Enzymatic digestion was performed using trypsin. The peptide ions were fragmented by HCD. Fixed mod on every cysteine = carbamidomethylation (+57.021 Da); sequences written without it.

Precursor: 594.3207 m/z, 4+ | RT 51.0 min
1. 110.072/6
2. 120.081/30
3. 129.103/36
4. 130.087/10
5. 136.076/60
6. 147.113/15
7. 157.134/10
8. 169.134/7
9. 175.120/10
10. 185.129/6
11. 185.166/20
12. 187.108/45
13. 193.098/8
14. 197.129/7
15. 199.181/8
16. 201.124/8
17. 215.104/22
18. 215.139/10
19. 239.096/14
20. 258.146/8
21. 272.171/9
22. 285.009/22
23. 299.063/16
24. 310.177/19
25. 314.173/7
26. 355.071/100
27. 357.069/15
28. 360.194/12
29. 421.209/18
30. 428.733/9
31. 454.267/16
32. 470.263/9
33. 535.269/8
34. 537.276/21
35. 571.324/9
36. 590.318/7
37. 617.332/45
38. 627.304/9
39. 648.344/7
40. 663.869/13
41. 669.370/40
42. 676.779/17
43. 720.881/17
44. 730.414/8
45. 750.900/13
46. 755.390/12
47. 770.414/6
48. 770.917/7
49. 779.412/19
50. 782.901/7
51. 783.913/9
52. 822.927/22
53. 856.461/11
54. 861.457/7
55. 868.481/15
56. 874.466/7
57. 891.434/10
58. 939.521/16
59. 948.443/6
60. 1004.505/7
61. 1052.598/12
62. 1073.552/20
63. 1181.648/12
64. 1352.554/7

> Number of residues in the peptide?
21 amino acid residues.

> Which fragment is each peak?
m/z 147.113: y1
m/z 310.177: y2
m/z 627.304: y5
m/z 755.390: y6
m/z 868.481: y7
m/z 939.521: y8
m/z 470.263: y8++
m/z 1052.598: y9
m/z 1181.648: y10
m/z 669.370: y12++
m/z 750.900: y13++
m/z 779.412: y14++
m/z 822.927: y15++
m/z 258.146: b2
m/z 454.267: b4
m/z 617.332: b5
m/z 730.414: b6
m/z 874.466: b8
m/z 129.103: y1-H2O
m/z 130.087: y1-NH3
m/z 421.209: y3-H2O
m/z 770.414: y14-H2O++
m/z 856.461: b8-H2O
m/z 428.733: b8-H2O++
m/z 157.134: int(LA-CO)
m/z 169.134: int(PV-CO)
m/z 185.129: int(LA)
m/z 197.129: int(PV)
m/z 201.124: int(LS)
m/z 314.173: int(ELA)
m/z 360.194: int(PVY)
m/z 136.076: Imm-Y
m/z 770.917: y14-H2O++ 13C

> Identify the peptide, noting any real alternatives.
KEPVYLSGYGVELAIKSTEYK
Match probability: 0.99
Could also be: -

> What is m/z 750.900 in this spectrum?
Ion y13++ is the peak at m/z 750.900: the last 13 residues (YGVELAIKSTEYK), charge 2+.

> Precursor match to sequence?
The error is +2.9 ppm relative to the theoretical m/z of 594.3190.